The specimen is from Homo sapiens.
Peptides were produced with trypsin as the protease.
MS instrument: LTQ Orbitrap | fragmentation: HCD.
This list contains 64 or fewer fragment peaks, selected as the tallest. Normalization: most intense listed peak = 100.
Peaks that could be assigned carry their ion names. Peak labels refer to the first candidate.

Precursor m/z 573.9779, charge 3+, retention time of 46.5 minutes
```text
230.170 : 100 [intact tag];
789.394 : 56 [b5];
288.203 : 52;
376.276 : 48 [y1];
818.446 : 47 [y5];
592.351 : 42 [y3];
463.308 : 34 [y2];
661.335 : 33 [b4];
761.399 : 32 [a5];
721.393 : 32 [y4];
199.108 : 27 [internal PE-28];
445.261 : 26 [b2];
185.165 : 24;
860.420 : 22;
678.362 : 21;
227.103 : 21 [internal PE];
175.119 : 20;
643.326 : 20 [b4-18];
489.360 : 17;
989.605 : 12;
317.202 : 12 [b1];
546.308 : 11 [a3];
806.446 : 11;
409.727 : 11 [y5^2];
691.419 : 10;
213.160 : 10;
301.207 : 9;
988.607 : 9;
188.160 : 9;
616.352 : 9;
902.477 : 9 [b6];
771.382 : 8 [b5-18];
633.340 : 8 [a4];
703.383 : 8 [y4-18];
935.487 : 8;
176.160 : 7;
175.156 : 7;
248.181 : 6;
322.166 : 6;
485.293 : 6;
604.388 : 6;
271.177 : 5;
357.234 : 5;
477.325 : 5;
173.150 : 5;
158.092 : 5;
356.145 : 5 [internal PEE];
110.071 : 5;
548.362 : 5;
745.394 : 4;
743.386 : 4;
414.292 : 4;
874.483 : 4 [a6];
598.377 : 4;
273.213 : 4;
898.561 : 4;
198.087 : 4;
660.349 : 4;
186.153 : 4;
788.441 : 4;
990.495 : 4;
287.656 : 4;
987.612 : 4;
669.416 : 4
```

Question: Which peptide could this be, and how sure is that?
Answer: (tmt)-SQESQLPEESK(tmt)
Reliability: very high, 99%